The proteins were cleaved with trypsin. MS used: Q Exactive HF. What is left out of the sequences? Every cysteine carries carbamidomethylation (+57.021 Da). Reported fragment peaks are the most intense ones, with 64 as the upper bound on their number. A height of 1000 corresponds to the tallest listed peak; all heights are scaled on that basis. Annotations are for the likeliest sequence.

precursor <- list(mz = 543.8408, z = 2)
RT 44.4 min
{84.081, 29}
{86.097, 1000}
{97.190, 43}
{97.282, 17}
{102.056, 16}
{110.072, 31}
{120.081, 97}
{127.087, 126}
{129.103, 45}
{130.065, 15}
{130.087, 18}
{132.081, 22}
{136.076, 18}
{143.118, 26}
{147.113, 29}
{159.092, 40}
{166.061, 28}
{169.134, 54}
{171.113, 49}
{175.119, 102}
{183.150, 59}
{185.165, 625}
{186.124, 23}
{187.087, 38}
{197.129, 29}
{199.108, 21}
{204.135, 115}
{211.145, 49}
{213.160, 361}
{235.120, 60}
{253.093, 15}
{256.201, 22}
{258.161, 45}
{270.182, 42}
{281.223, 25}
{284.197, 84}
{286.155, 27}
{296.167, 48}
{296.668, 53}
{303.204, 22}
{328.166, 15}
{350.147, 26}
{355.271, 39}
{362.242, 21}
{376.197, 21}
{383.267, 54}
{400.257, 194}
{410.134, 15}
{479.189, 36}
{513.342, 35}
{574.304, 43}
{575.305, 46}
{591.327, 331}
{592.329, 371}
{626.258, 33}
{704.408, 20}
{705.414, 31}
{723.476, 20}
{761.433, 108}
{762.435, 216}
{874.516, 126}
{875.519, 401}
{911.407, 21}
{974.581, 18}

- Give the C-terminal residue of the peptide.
  R = arginine.

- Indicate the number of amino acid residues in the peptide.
  Peptide length = 10 residues.

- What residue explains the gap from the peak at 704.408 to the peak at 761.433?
  The step is 57.025; glycine (G) has residue mass 57.021 and matches it.

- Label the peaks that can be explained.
  imm. L/I 86.097 | imm. F 120.081 | int(LG-CO) 143.118 | int(LG) 171.113 | y1 175.119 | int(IP-CO) 183.150 | a2 185.165 | int(PT) 199.108 | int(IP) 211.145 | b2 213.160 | int(VLG) 270.182 | int(LGI) 284.197 | y5^2+ 296.167 | a4 355.271 | y3-NH3 376.197 | b4 383.267 | y5-NH3 574.304 | y5 591.327 | y6 704.408 | y7 761.433 | y8 874.516

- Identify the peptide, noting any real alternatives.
  LVLGIPTFAR (0.99)